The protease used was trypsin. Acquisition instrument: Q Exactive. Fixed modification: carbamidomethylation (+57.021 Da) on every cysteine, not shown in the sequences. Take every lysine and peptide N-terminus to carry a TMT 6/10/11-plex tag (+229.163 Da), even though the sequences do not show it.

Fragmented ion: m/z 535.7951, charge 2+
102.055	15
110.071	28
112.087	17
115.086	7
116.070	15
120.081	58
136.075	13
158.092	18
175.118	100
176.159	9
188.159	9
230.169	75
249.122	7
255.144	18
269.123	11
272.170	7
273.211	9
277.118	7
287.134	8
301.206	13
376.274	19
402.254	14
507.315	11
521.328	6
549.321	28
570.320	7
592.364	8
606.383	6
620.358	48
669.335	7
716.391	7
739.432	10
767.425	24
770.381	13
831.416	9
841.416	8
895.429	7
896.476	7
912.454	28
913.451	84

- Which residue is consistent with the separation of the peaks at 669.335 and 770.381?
  For a gap of 101.046, the match is threonine (T), with residue mass 101.048.

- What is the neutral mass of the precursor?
  The m/z less the proton mass (1.00728), all multiplied by 2, is 1069.576 Da.

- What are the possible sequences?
  ATFAFER
Confidence in the match: 99%

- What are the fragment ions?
  - 102.055: immonium E
- 112.087: immonium R-NH3
- 120.081: immonium F
- 158.092: y1-NH3
- 175.118: y1
- 230.169: whole tag
- 249.122: TF internal
- 273.211: a1
- 277.118: FE internal
- 287.134: y2-NH3
- 301.206: b1
- 402.254: b2
- 521.328: a3
- 549.321: b3
- 592.364: a4
- 620.358: b4
- 669.335: y5
- 739.432: a5
- 767.425: b5
- 770.381: y6
- 896.476: b6